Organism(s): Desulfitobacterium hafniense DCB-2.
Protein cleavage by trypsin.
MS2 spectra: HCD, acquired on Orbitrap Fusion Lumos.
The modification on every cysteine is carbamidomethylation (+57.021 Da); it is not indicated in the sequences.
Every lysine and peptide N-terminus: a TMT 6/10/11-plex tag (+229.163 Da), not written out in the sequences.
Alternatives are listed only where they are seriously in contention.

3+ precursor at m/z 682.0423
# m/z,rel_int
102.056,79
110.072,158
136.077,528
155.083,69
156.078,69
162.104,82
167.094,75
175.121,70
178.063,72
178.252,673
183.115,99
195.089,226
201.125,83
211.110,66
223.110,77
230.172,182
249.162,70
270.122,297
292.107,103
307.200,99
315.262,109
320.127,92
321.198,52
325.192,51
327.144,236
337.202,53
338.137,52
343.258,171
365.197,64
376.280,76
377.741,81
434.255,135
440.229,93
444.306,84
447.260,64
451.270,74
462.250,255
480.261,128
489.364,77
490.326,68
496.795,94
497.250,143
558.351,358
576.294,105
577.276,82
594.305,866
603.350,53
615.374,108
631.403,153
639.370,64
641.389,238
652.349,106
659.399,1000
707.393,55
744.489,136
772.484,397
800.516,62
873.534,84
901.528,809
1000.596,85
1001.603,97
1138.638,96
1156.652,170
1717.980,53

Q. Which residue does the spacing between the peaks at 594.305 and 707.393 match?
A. Observed 113.088, residue mass 113.084, matched to leucine or isoleucine (L/I).

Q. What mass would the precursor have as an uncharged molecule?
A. 2043.105 Da, which is the difference m/z − 1.00728 multiplied by 3.

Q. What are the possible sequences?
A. LTNTIEVSSYIPGIGHN
Confidence: 99%

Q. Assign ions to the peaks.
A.
y(2) +HN: 270.122
y(3) +G: 327.144
y(4) +I: 440.229
y(5) +G: 497.250
y(6) +P: 594.305
y(7) +I: 707.393
b(1) +L: 343.258
b(2) +T: 444.306
b(3) +N: 558.351
b(4) +T: 659.399
b(5) +I: 772.484
b(6) +E: 901.528
b(7) +V: 1000.596
b(14): 1717.980
y(6)-NH3: 577.276
b(4)-H2O: 641.389
b(9)-H2O: 1156.652
a(1): 315.262
a(4): 631.403
a(5): 744.489
a(6): 873.534
int PG: 155.083
int GH-CO: 167.094
int GH: 195.089
int SSY-H2O: 320.127
int PGIG: 325.192
int SSY: 338.137
int GIGH: 365.197
int PGIGH: 462.250
imm(E): 102.056
imm(H): 110.072
imm(Y): 136.077
whole tag: 230.172
b(7)+i: 1001.603

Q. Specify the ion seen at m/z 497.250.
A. The signal at m/z 497.250 corresponds to y(5), namely the last 5 residues (GIGHN), charge 1+.